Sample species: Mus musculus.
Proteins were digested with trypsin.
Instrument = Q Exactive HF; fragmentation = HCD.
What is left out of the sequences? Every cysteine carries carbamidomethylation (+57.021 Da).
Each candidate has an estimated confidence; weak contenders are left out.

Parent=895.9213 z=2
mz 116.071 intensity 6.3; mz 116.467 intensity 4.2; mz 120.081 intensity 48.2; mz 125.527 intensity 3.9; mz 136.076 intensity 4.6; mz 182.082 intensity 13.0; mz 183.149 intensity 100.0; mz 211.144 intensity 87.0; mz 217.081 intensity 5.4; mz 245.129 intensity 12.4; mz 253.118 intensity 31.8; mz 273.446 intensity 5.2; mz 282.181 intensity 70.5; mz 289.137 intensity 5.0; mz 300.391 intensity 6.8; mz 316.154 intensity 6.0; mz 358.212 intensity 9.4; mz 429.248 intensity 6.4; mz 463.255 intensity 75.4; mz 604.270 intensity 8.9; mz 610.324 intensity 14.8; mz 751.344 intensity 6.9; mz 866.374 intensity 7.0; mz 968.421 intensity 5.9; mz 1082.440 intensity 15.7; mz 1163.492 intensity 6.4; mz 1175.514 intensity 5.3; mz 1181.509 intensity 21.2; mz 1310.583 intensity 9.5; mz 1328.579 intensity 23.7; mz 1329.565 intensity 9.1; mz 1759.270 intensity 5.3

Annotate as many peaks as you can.
182.08 [y1], 253.12 [y2], 463.26 [y4], 610.32 [y5], 604.27 [b5], 751.34 [b6], 866.37 [b7], 1082.44 [b9], 1181.51 [b10], 1328.58 [b11], 1163.49 [b10-H2O], 1310.58 [b11-H2O], 183.15 [int. PI-CO], 211.14 [int. PI], 217.08 [int. SE], 245.13 [int. FP], 282.18 [int. PIA], 358.21 [int. FPI], 429.25 [int. FPIA], 120.08 [immonium F], 136.08 [immonium Y]

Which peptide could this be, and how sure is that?
1. LSCKDFDSEVFPIAY	99%

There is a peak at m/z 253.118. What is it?
mz=253.118; ion=y2; description=the last 2 residues (AY), charge 1+

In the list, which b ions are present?
b5, b6, b7, b9, b10 and b11.